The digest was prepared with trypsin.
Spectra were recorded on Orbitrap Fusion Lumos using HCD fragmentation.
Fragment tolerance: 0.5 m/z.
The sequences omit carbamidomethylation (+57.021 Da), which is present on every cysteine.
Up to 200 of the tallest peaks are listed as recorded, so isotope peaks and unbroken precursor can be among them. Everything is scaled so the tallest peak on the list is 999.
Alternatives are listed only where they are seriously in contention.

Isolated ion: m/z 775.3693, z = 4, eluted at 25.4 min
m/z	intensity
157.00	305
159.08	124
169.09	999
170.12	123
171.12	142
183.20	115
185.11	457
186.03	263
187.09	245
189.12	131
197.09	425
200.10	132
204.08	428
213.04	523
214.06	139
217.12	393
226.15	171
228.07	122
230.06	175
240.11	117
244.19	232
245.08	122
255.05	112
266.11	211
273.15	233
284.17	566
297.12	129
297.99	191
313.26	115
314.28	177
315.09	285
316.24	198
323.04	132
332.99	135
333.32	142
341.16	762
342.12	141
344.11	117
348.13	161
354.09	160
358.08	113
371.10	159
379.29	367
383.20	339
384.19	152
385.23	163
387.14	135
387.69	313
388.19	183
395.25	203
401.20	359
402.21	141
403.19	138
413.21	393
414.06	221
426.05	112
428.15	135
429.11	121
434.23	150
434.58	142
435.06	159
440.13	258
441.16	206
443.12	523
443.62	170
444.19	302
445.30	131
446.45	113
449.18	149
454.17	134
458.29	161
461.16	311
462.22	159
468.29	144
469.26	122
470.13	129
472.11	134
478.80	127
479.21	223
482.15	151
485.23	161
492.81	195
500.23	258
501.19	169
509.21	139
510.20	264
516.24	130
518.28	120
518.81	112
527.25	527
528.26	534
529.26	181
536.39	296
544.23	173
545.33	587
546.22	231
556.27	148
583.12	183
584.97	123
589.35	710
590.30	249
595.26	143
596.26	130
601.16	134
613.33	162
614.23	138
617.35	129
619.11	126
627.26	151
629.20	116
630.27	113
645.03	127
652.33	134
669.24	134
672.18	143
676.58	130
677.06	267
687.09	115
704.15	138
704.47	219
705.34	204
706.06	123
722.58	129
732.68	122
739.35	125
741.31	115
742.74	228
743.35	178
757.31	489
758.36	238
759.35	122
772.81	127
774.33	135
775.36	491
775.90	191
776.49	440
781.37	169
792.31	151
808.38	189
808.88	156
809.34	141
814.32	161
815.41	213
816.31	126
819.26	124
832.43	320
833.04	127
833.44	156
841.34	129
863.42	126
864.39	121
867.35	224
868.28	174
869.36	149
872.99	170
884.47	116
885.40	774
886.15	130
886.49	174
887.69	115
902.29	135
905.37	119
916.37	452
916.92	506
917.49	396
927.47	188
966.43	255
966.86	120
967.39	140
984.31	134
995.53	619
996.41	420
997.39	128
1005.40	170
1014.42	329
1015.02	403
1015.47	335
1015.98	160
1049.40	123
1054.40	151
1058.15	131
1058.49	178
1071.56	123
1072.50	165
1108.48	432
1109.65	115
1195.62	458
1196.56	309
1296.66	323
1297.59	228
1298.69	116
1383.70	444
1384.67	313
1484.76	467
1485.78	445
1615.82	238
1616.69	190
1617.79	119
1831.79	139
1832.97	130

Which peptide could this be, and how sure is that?
1. SGKQGSPDQVSPVSEMTSTSLYQDKQEGK, almost certain, 99%

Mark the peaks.
y2 = 204.08, b3 = 273.15, y3 = 333.32, b8 2+ = 379.29, b4-H2O = 383.20, b4 = 401.20, b5 = 458.29, y4 = 461.16, b10 2+ = 492.81, b6-H2O = 527.25, b6-NH3 = 528.26, b6-NH3 isotope = 529.26, b11 2+ = 536.39, b6 = 545.33, b6 isotope = 546.22, b12 2+ = 584.97, y5 = 589.35, y5 isotope = 590.30, y6 = 704.47, b8-H2O = 739.35, b8 = 757.31, b8 isotope = 758.36, y14 2+ or b16 2+ = 808.38, y7-NH3 = 815.41, y7-NH3 isotope = 816.31, y7 = 832.43, y15 2+ = 872.99, b9 = 885.40, y16 2+ = 916.92, y8 = 995.53, y8 isotope = 996.41, y18 2+ = 1014.42, y19 2+ = 1058.15, b11 = 1071.56, y9 = 1108.48, y9 isotope = 1109.65, y10 = 1195.62, y10 isotope = 1196.56, y11 = 1296.66, y11 isotope = 1297.59, y12 = 1383.70, y12 isotope = 1384.67, y13 = 1484.76, y13 isotope = 1485.78, y14 = 1615.82, y14 isotope = 1616.69, y16 = 1831.79, y16 isotope = 1832.97

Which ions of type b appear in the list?
b3, b4, b5, b6, b8, b9, b10, b11 and b12.

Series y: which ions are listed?
y2, y3, y4, y5, y6, y7, y8, y9, y10, y11, y12, y13, y14, y15, y16, y18 and y19.

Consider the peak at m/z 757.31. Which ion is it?
You are looking at b8 at m/z 757.31, which corresponds to the first 8 residues (SGKQGSPD), charge 1+.